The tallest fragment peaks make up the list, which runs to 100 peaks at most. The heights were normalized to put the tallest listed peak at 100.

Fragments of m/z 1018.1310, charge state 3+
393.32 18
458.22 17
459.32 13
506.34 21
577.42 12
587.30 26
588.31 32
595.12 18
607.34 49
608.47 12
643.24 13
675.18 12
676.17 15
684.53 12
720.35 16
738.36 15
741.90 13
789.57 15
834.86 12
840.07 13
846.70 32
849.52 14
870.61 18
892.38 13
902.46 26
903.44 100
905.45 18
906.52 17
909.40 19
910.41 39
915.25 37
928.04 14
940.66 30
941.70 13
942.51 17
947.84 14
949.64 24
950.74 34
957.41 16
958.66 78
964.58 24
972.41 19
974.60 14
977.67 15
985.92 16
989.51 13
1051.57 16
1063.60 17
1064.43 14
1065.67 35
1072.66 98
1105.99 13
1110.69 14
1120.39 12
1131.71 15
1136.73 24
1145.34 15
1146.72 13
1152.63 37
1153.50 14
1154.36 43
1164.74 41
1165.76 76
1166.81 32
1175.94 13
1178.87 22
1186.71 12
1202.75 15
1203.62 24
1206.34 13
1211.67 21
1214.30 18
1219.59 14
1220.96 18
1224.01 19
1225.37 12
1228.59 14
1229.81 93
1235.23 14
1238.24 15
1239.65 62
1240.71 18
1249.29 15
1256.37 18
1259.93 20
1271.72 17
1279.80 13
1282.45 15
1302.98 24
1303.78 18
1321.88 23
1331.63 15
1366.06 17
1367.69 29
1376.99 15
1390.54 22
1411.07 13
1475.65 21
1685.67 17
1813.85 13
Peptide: GNEFFC[Trioxidation]YDLSHNPIQSSTDEITLAFR (90%)
Modified residues: trioxidation on C6; Calculated monoisotopic mass: 3051.3556 Da; Precursor mass error: +5.1 ppm; Neutral mass: 3051.371 Da
Peak identities: 1072.66 y19 2+, 1229.81 y21 2+, 958.66 y17 2+, 1239.65 y11, 607.34 y5, 1154.36 y20 2+, 1152.63 y10, 915.25 y16 2+, 1065.67 y9, 950.74 b16 2+, 846.70 y15 2+, 1367.69 y12, 964.58 y8, 506.34 y4, 1475.65 b12, 1224.01 b21 2+, 909.40 b7, 393.32 y3, 1240.71 y11 isotope, 1366.06 b24 2+, 1685.67 b14, 720.35 y6, 1376.99 y23 2+, 789.57 y14 2+, 738.36 b12 2+, 1153.50 y10 isotope, 849.52 y7, 1813.85 b15, 608.47 y5 isotope, 1120.39 b9-NH3, 684.53 y12 2+

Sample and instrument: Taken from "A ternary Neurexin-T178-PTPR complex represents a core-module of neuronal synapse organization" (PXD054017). The study's record names Mus musculus and Rattus norvegicus. The sample: material: brain membrane fraction; treatment: affinity purification with anti-NRX1-3; method: Orbitrap Elite, CID top10. Enzyme used for proteolysis: trypsin. The technique used to fragment the peptides was CID. Fragment tolerance: 0.5 m/z.